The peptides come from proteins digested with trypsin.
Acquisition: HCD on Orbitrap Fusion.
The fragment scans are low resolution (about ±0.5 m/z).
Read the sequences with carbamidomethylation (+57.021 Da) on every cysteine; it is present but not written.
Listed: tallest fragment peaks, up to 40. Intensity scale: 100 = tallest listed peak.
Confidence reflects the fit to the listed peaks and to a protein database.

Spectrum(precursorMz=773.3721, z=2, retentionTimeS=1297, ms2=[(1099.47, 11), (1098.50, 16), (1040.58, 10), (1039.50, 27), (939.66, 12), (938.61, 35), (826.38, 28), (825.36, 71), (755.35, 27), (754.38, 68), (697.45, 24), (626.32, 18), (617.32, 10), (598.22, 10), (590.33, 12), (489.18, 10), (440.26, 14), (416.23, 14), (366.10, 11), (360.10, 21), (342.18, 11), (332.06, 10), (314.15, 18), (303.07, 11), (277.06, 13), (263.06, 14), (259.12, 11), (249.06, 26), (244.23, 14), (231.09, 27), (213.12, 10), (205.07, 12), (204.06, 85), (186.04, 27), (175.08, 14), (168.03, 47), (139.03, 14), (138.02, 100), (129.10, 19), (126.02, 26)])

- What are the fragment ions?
  175.08 = y1, 303.07 = y2, 440.26 = y3, 626.32 = y5, 697.45 = y6, 754.38 = y7, 825.36 = y8, 938.61 = y9, 1039.50 = y10, 277.06 = b2, 259.12 = b2-H2O, 360.10 = b3-H2O, 489.18 = b4-H2O, 590.33 = b5-H2O, 249.06 = a2, 755.35 = y7 iso1, 826.38 = y8 iso1, 939.66 = y9 iso1, 1040.58 = y10 iso1

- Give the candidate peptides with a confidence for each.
  EFTETLAGAGEHQR
Conf.: firm

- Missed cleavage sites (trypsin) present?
  No site was missed.